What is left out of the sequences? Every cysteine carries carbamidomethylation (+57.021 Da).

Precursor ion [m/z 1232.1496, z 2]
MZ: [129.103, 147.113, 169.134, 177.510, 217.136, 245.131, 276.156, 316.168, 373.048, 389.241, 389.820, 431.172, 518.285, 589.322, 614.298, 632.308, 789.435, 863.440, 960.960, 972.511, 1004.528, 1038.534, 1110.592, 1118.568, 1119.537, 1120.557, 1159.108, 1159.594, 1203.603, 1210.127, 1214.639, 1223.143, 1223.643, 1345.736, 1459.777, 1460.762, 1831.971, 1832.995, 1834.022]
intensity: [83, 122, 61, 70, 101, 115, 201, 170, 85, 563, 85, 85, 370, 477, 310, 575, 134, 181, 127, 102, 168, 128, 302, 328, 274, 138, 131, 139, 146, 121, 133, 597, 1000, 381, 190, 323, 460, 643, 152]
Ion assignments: [(147.11, "y1"), (276.16, "y2"), (389.24, "y3"), (518.29, "y4"), (589.32, "y5"), (789.44, "y7"), (1118.57, "y10"), (1831.97, "y16"), (245.13, "b2"), (316.17, "b3"), (632.31, "b6"), (1004.53, "b9"), (1119.54, "b10"), (1345.74, "b12"), (1459.78, "b13"), (1159.11, "b21 2+"), (129.10, "y1-H2O"), (614.30, "b6-H2O"), (1214.64, "b11-H2O"), (217.14, "a2"), (1223.14, "prec-H2O 2+"), (1223.64, "prec-NH3 2+")]
Hits: {"LMASTQPFKDIINNTSLAELEK": 0.99}
Modifications: none | Formula: C108H179N27O36S | Calculated monoisotopic mass: 2462.2727 Da | Error: +4.9 ppm | Matched intensity: 70% | From protein: Poly(A)-specific ribonuclease PARN (PARN, O95453) | Protein positions: 327-348 | Protein's organism: Homo sapiens | Measured neutral mass: 2462.285 Da | Residues whose order the peaks leave open: L1-M2, S4-Q6, P7-K9, N14-T15, S16-L17

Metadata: The sample analysed here came from Homo sapiens. Protein cleavage by trypsin. These are HCD spectra.